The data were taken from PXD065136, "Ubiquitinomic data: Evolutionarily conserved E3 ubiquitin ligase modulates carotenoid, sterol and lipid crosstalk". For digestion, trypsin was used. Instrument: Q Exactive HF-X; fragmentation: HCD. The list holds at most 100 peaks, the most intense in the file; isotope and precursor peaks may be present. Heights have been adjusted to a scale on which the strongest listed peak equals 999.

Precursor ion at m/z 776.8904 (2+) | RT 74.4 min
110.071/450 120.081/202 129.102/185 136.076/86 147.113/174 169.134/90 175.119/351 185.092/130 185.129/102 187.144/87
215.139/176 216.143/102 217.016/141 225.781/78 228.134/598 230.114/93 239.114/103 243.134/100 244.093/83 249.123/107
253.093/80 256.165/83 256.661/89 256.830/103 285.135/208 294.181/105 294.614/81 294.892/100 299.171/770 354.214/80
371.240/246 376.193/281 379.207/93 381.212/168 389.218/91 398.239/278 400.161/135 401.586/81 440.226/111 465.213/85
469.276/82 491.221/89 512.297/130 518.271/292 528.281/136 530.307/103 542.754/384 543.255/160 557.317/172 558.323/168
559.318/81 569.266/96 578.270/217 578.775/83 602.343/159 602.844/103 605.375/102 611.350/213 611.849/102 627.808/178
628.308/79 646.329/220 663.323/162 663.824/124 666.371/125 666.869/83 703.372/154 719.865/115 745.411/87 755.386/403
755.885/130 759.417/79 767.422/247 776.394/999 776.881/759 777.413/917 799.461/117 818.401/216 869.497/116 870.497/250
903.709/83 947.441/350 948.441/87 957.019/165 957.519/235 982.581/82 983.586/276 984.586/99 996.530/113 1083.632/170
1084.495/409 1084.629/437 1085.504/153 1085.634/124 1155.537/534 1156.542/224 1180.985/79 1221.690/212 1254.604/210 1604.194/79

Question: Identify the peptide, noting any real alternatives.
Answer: [+43.0058]-ALAVAHEDVLDNSR (0.90)

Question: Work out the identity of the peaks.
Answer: 110.07 (immonium H); 175.12 (y1); 228.13 (b2); 299.17 (b3); 376.19 (y3); 379.21 (internal AVAH); 398.24 (b4); 469.28 (b5); 491.22 (y4); 542.75 (y9++); 543.26 (y9++ 13C); 569.27 (y10-H2O++); 578.27 (y10++); 578.78 (y10++ 13C); 627.81 (y11++); 628.31 (y11++ 13C); 663.32 (y12++); 663.82 (y12++ 13C); 703.37 (y6); 719.87 (y13++); 818.40 (y7); 947.44 (y8); 948.44 (y8 13C); 1084.50 (y9); 1085.50 (y9 13C); 1155.54 (y10); 1156.54 (y10 13C); 1254.60 (y11)

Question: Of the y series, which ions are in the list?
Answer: y1, y3, y4, y6, y7, y8, y9, y10, y11, y12 and y13.

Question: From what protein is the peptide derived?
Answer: Plasma membrane ATPase (A0A0F7SPR8), residues 506 to 519 (shared; other genes: 1).

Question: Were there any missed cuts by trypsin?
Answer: There are none.